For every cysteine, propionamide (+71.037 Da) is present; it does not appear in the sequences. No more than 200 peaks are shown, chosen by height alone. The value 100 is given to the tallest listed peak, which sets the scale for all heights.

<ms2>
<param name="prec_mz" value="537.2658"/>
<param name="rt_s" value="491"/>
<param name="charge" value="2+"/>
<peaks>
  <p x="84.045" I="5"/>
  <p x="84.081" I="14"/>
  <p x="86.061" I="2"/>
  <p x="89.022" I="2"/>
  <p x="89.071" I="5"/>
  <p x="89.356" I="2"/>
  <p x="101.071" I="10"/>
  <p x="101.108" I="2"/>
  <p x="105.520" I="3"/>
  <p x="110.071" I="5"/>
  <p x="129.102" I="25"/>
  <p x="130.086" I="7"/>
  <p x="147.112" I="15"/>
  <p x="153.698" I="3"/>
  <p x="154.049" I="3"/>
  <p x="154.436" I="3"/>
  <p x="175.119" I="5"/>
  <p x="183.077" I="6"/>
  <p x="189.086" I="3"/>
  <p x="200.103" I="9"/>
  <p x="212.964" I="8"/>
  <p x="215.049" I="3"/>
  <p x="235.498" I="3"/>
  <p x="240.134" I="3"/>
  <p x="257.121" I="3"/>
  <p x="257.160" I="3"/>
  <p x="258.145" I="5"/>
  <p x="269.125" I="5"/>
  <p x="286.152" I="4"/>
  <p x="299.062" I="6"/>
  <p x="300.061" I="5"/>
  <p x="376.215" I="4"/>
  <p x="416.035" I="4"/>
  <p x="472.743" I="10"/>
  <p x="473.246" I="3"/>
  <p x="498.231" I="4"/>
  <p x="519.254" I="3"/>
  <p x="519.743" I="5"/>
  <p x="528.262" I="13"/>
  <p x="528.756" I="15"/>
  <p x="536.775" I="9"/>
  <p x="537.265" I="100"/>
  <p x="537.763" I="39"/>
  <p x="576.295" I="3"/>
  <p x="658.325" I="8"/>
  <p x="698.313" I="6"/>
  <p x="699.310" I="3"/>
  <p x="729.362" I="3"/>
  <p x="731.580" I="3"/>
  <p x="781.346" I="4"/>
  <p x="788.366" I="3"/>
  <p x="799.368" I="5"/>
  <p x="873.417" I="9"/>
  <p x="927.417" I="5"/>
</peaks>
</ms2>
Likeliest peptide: ERPDAETQK [confident, 99%]
Calculated mass: 1072.5149 Da
Error: +2.0 ppm
Bonds covered: 6 of 8
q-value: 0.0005
Protein's organism: Bos taurus
Measured neutral mass: 1072.517 Da
Peak identities: 147.11: y1 | 376.22: y3 | 576.30: y5 | 788.37: y7 | 472.74: y8(2+) | 286.15: b2 | 498.23: b4 | 698.31: b6 | 799.37: b7 | 927.42: b8 | 129.10: y1-H2O | 130.09: y1-NH3 | 257.16: y2-H2O | 258.15: y2-NH3 | 269.13: b2-NH3 | 781.35: b7-H2O | 528.26: p-H2O(2+) | 528.76: p-NH3(2+) | 537.27: p(2+) | 84.05: imm(E-H2O) | 84.08: imm(K-NH3) | 101.07: imm(Q) | 101.11: imm(K) | 473.25: y8(2+) 13C | 537.76: p(2+) 13C | 699.31: b6 13C

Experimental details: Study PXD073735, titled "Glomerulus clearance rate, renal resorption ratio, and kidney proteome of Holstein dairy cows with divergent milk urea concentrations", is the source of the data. Species of origin: Bos taurus. Recorded for this sample: strain: German Holstein; material: kidney cortex and medulla; medium: total mixed ration, 15% crude protein. Proteins were subjected to digestion with trypsin. Analysis was carried out on Q Exactive HF.